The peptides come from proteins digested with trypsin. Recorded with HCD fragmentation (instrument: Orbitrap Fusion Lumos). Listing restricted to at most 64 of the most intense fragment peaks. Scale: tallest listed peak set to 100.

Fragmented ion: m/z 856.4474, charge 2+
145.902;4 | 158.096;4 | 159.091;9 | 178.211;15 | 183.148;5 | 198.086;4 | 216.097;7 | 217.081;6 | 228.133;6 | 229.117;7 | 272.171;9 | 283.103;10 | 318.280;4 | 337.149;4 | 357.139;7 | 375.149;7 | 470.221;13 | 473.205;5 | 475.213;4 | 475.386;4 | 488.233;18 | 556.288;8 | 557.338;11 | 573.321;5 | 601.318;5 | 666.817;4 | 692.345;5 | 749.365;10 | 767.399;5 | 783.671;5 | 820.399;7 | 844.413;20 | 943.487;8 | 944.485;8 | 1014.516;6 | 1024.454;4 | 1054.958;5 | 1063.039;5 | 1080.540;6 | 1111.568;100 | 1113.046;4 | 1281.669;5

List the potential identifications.
IDTTGLPAVGDDATIPR - 0.99

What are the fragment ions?
217.081 int(DT); 228.133 int(AVG); 229.117 b2; 272.171 y2; 375.149 int(DTTG); 470.221 b5-18; 488.233 b5; 556.288 y11^2; 557.338 y5; 573.321 a6; 601.318 b6; 844.413 y8; 943.487 y9; 944.485 y9 isotope; 1014.516 y10; 1111.568 y11; 1281.669 y13

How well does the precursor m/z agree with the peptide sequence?
The calculated m/z comes out at 856.4467, for an error of +0.8 ppm.

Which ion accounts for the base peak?
m/z 1111.568 is identified as y11, representing the last 11 residues (PAVGDDATIPR), charge 1+.

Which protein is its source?
Signal recognition particle receptor FtsY (ftsY, I7G6I1), residues 73 to 89.

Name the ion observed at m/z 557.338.
m/z 557.338 = y5; the last 5 residues (ATIPR), charge 1+.